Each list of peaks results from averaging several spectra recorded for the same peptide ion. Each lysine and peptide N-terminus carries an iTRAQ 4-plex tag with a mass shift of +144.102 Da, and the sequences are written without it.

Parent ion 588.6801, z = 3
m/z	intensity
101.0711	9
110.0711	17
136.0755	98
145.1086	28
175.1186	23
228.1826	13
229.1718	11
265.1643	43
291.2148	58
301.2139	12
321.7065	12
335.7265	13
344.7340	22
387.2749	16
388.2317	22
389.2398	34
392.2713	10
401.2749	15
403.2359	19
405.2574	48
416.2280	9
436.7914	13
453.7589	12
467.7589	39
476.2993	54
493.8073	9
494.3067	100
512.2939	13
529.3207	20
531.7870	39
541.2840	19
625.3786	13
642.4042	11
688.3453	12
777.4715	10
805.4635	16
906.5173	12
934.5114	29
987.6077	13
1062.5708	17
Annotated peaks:
291.2148 → y1
405.2574 → y2
476.2993 → y3
529.3207 → b3
265.1643 → b3²⁺
642.4042 → b4
321.7065 → b4²⁺
805.4635 → b5
403.2359 → b5²⁺
934.5114 → b6
467.7589 → b6²⁺
1062.5708 → b7
531.7870 → b7²⁺
388.2317 → y2-NH3
512.2939 → b3-NH3
625.3786 → b4-NH3
777.4715 → a5
906.5173 → a6
101.0711 → Imm-Q
136.0755 → Imm-Y
145.1086 → cleaved tag
Assignment: IRDLYEQLIANK
Assignment confidence: 0.99
Mods: only the fixed ones | Chemical formula: C74[13C]6H134N20[15N]2O22 | Theoretical neutral mass: 1763.0185 Da | Intensity explained: 62% | Backbone bonds with an ion: 8 of 11 | Protein match: Phosphoribulokinase, chloroplastic (At1g32060, P25697)

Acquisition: The sample was taken from Arabidopsis thaliana. Frag. method: HCD.